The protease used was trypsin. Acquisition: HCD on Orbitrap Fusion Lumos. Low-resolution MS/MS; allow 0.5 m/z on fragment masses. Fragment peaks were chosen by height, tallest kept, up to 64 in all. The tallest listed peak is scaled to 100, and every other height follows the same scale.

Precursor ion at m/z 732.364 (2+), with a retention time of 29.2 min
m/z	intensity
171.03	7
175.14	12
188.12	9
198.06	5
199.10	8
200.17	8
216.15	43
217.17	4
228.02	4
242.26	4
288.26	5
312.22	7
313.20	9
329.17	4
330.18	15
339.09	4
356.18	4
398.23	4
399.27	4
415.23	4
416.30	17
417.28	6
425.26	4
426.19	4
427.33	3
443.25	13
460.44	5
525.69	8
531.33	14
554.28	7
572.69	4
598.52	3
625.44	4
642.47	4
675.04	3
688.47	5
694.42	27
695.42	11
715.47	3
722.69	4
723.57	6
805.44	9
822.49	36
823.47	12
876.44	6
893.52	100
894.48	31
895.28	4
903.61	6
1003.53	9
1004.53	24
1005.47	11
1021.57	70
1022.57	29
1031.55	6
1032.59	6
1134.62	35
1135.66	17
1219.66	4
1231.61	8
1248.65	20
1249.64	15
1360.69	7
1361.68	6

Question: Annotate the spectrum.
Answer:
175.14 y1 +R
288.26 y2 +L
416.30 y3 +Q
531.33 y4 +D
694.42 y5 +Y
822.49 y6 +Q
893.52 y7 +A
1021.57 y8 +Q
1134.62 y9 +L
1248.65 y10 +N
216.15 b2 +NT
330.18 b3 +N
443.25 b4 +L
642.47 b6 +QA
398.23 y3-18
805.44 y6-17
876.44 y7-17
1003.53 y8-18
1004.53 y8-17
1231.61 y10-17
198.06 b2-18
199.10 b2-17
312.22 b3-18
313.20 b3-17
425.26 b4-18
554.28 b5-17
1031.55 b9-17
188.12 a2
415.23 a4
723.57 p-18^2
417.28 y3 M+1
695.42 y5 M+1
823.47 y6 M+1
894.48 y7 M+1
1005.47 y8-17 M+1
1022.57 y8 M+1
1135.66 y9 M+1
1249.64 y10 M+1

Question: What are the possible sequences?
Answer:
#1 NTNLQAQYDQLR 99%

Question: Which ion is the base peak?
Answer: Peak m/z 893.52 -> y7: the last 7 residues (AQYDQLR), charge 1+.

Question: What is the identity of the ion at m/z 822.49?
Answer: Identity of m/z 822.49: y6 - the last 6 residues (QYDQLR), charge 1+.

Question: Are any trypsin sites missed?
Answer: No, none.